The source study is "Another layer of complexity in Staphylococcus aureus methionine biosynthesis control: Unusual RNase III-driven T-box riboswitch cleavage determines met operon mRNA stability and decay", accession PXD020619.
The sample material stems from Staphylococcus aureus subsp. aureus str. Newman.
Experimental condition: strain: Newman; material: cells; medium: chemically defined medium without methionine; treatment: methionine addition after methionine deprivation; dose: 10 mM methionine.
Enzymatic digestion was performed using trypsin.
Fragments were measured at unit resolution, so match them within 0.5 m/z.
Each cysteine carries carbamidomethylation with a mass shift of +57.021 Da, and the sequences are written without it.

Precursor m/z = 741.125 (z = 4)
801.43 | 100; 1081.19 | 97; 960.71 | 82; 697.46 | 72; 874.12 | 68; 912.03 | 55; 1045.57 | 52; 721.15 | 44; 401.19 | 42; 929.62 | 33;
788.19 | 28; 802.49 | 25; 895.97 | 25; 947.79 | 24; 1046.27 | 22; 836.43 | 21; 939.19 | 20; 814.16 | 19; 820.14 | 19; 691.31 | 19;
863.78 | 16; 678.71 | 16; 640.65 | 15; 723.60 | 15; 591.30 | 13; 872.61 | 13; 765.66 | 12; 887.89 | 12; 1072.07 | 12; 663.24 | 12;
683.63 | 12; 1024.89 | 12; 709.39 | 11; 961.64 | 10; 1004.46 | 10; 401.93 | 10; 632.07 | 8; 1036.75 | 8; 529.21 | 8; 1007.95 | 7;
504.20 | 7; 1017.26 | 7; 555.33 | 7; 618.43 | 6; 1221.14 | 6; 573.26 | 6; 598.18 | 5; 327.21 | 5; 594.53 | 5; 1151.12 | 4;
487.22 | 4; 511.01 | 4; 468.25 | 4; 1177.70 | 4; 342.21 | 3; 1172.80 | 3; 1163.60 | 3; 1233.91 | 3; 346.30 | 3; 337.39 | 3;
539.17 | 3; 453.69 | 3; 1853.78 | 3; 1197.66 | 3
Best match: EYENRKDDIVQAITDELGAPLSLSER
Conf.: 0.99
Calculated mass: 2960.4727 Da; Explained intensity: 62%; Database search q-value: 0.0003; Protein: Putative aldehyde dehydrogenase (SAV2122, Q99SD6); Neutral mass: 2960.471 Da
Fragment matches: y7++ at 401.19; b7++ at 468.25; y4-NH3+ at 487.22; y4+ at 504.20; y5-H2O+ at 573.26; y5+ at 591.30; b10++ at 632.07; b16+++ at 640.65; b17+++ at 678.71; b18+++ at 697.46; b19+++ at 721.15; b13++ at 788.19; y7+ at 801.43; y7+ iso1 at 802.49; b22+++ or b6+ at 820.14; y8+ at 872.61; b15++ at 895.97; y9+ at 929.62; y18-H2O++ at 947.79; b16++ at 960.71; b17-H2O++ at 1007.95; b17++ at 1017.26; b18++ at 1045.57; b19++ at 1081.19; b9+ at 1163.60